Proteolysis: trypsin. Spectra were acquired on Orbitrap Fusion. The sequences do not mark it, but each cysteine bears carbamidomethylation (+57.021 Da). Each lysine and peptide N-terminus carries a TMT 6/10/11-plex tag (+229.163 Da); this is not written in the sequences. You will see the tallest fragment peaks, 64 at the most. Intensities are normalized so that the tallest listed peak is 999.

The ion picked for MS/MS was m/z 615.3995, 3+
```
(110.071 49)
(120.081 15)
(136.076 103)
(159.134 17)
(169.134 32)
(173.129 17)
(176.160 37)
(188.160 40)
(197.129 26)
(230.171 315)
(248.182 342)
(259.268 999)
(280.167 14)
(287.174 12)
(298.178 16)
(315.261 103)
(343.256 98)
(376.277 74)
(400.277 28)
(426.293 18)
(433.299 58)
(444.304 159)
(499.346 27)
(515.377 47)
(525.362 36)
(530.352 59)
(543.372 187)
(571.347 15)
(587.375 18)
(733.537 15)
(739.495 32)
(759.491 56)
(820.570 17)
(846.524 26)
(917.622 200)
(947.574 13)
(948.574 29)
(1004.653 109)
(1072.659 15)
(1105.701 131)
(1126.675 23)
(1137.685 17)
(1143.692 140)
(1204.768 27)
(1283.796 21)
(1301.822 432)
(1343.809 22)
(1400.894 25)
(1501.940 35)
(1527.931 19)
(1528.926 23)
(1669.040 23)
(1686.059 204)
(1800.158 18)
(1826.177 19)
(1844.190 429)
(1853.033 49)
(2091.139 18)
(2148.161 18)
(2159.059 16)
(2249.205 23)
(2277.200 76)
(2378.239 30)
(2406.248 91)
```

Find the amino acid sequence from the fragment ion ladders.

Precursor m/z 615.3995, charge 3+, neutral mass 1843.177 Da.

y-ion series, C-terminus onward, starting at 19.018 (water plus a proton):
y1 376.277: +357.259 = K(+229.16)
y2 733.537: +357.260 = K(+229.16)
y3 820.570: +87.033 = S
y4 917.622: +97.052 = P
y5 1004.653: +87.031 = S
y6 1105.701: +101.048 = T
y7 1204.768: +99.067 = V
y8 1301.822: +97.054 = P
y9 1400.894: +99.072 = V
y10 1501.940: +101.046 = T
What is left from the last y ion to MH+: 342.24 = L/I with the terminal +229.16

The b-ion series, read from the N-terminus, with a start of 1.007 (one proton):
b1 343.256: +342.249 = L/I with the terminal +229.16
b2 444.304: +101.048 = T
b3 543.372: +99.068 = V
b5 739.495: +196.123 = a mass that would fit P + V

ITVPVTSPSKK is the matched peptide, and its calculated mass is 1843.175 Da. The steps do not tell L from I, so the letters chosen there are not shown by the ladders.

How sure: 99%
Ion assignments: cleaved tag at 230.17, internal TVP-H2O at 280.17, internal TVP at 298.18, a1 at 315.26, b1 at 343.26, y1 at 376.28, b2-H2O at 426.29, b2 at 444.30, a3 at 515.38, b3-H2O at 525.36, b3 at 543.37, y2 at 733.54, b5 at 739.50, y3 at 820.57, y4 at 917.62, y5 at 1004.65, y6 at 1105.70, y7 at 1204.77, y8 at 1301.82, y9 at 1400.89, y10 at 1501.94, prec at 1844.19